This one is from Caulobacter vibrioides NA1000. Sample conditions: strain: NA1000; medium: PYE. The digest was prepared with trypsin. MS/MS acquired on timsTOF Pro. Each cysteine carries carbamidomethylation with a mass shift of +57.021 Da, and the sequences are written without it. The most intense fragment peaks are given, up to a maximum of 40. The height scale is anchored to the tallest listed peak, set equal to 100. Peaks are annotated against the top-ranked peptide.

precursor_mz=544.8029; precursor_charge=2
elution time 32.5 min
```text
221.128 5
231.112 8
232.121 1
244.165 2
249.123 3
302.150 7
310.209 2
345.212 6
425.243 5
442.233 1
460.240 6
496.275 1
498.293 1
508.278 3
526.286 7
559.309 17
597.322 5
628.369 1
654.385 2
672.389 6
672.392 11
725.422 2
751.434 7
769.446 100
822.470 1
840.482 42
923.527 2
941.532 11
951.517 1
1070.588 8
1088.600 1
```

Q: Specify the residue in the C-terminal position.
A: The residue is lysine (K).

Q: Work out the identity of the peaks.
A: 221.128 a2, 231.112 b2-H2O, 244.165 y2, 249.123 b2, 302.150 b3-H2O, 345.212 y3, 425.243 int PLVD, 442.233 y4-H2O, 460.240 y4, 526.286 int PLVDT, 559.309 y5, 654.385 y6-H2O, 672.392 y6, 751.434 y7-H2O, 769.446 y7, 822.470 y8-H2O, 840.482 y8, 923.527 y9-H2O, 941.532 y9, 1088.600 p

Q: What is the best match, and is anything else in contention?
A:
* FTAPLVDTPK: firm

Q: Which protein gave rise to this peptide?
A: TonB-dependent receptor (CCNA_00028, A0A0H3C5S7), residues 73 to 82.